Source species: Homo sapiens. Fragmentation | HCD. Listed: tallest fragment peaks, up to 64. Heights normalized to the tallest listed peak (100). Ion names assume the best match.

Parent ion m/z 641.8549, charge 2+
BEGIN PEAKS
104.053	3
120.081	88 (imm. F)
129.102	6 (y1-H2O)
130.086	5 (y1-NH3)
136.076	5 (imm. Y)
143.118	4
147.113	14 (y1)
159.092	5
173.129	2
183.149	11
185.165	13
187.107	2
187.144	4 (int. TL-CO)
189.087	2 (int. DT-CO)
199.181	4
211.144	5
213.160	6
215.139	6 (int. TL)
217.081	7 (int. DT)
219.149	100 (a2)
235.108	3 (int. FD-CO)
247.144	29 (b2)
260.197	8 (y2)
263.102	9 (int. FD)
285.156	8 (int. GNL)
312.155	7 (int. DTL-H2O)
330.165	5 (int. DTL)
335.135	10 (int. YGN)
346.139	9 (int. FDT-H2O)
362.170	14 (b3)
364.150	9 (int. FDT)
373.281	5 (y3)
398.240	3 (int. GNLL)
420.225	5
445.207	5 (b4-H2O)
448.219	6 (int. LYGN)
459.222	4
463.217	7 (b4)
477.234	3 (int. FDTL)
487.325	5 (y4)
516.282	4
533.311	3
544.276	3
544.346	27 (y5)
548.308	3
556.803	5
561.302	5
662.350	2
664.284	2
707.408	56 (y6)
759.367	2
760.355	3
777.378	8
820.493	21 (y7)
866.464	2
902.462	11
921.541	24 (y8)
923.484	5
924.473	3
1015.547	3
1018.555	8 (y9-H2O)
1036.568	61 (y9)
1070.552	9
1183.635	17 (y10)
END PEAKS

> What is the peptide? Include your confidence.
VFDTLYGNLLK
Conf.: confident, 99%